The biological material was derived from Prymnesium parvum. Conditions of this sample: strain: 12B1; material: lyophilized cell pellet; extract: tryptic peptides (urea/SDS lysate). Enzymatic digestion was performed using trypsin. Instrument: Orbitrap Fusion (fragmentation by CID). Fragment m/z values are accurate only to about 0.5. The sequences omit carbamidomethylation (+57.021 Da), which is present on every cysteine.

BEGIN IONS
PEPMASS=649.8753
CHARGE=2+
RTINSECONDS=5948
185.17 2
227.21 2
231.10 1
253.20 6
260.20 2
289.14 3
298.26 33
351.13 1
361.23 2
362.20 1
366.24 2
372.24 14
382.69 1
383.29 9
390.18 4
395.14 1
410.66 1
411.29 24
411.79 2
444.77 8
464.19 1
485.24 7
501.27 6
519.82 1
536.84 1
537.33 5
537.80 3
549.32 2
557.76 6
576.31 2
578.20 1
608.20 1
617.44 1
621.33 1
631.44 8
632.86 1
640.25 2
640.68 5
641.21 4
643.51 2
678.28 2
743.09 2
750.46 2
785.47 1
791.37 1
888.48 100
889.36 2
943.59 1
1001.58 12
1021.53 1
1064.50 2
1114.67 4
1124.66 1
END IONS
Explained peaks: 298.26 -> b3, 372.24 -> y3-NH3, 383.29 -> a4, 411.29 -> b4, 444.77 -> y7(2+), 501.27 -> y8(2+), 549.32 -> y4, 557.76 -> y9(2+), 888.48 -> y7, 889.36 -> y7+i, 1001.58 -> y8, 1114.67 -> y9
Putative IDs:
1) ALLLPLECTIR (0.99)
Mods: only the fixed ones
Molecular formula: C58H103N15O16S
Calculated mass: 1297.7428 Da
Source protein: Uncharacterized protein (AB1Y20_004969, A0AB34J568)
Protein's organism: Prymnesium parvum
Residues whose order the peaks leave open: A1-L2, P5-E7, C8-R11